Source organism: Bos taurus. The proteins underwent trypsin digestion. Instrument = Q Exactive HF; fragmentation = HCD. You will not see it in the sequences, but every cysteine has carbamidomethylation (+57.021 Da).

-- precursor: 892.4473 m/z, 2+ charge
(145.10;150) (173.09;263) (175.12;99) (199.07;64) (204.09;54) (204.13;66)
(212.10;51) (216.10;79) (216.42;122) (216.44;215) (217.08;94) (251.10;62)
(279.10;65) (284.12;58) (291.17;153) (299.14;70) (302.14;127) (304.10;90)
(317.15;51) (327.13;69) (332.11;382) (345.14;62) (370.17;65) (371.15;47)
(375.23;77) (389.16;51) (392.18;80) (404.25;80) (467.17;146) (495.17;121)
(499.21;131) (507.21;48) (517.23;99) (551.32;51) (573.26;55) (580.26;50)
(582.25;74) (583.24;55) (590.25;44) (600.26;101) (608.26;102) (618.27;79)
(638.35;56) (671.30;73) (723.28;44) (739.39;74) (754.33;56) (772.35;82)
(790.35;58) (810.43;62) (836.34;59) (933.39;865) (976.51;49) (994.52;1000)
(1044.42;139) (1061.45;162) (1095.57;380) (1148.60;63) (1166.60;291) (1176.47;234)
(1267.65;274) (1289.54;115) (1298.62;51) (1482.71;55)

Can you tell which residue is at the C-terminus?
That is lysine (K).

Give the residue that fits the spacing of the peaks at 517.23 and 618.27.
The peaks are 101.04 apart, matching threonine (T) with residue mass 101.05.

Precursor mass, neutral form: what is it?
Using (m/z − 1.00728) × 2, the mass is 1782.880 Da.

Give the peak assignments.
204.13 [y2]; 291.17 [y3]; 404.25 [y4]; 551.32 [y5]; 638.35 [y6]; 739.39 [y7]; 810.43 [y8]; 994.52 [y10]; 1095.57 [y11]; 1166.60 [y12]; 1267.65 [y13]; 173.09 [b2]; 302.14 [b3]; 389.16 [b4]; 517.23 [b5]; 618.27 [b6]; 790.35 [b8]; 976.51 [y10-H2O]; 1148.60 [y12-H2O]; 284.12 [b3-H2O]; 371.15 [b4-H2O]; 499.21 [b5-H2O]; 600.26 [b6-H2O]; 671.30 [b7-H2O]; 772.35 [b8-H2O]; 145.10 [a2]; 199.07 [internal-ES-H2O]; 216.10 [internal-SQ]; 217.08 [internal-ES]; 299.14 [internal-SQT-H2O]; 317.15 [internal-SQT]; 327.13 [internal-ESQ-H2O]; 345.14 [internal-ESQ]

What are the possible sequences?
TAESQTATPSATSFLSGK
ID confidence: fairly high, 90%
Alternative assignments: none found

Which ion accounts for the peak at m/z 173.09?
The peak at m/z 173.09 comes from b2, that is, the first 2 residues (TA), charge 1+.

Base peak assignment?
The ion y10 accounts for m/z 994.52: the last 10 residues (PSATSFLSGK), charge 1+.

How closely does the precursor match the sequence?
Error +9.2 ppm vs. calculated m/z 892.4391.

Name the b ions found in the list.
b2, b3, b4, b5, b6 and b8.